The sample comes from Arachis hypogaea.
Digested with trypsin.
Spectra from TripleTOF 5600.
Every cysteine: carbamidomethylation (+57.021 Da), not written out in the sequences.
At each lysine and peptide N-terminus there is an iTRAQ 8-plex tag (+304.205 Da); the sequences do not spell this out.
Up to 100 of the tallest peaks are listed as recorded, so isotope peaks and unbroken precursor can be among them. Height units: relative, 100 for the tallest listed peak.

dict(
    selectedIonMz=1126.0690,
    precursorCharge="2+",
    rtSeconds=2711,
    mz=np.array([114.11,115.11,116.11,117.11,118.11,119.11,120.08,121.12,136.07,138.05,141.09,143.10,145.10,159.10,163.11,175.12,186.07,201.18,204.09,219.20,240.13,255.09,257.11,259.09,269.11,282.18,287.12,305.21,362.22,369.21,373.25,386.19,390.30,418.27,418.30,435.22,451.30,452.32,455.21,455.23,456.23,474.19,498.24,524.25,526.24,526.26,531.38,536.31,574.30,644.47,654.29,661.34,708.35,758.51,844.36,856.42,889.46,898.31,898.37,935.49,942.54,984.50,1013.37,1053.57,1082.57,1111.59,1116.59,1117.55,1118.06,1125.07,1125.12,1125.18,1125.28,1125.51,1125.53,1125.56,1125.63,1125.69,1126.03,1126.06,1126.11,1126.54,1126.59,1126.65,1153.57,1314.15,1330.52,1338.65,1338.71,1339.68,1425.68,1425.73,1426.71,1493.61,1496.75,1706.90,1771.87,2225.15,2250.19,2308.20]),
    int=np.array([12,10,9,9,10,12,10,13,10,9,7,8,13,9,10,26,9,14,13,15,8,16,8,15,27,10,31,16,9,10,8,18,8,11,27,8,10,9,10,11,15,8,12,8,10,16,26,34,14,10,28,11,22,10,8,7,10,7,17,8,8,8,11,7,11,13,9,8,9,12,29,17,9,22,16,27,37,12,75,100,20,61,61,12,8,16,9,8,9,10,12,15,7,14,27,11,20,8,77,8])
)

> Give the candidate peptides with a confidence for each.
{"LLLNYGFIDEDNSYDR": 0.99}

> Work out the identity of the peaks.
114.11: reporter ion
115.11: reporter ion
116.11: reporter ion
117.11: reporter ion
118.11: reporter ion
119.11: reporter ion
121.12: reporter ion
136.07: immonium Y
175.12: y1
390.30: a1
418.30: b1
531.38: b2
644.47: b3
654.29: y5
758.51: b4
898.37: y7
1013.37: y8
1117.55: parent-NH3^2
1126.06: parent^2
1493.61: y12

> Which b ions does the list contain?
b1, b2, b3 and b4.

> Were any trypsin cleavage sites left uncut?
Zero missed sites.

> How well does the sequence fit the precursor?
The error is +5.5 ppm relative to the theoretical m/z of 1126.0628.

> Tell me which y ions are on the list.
y1, y5, y7, y8 and y12.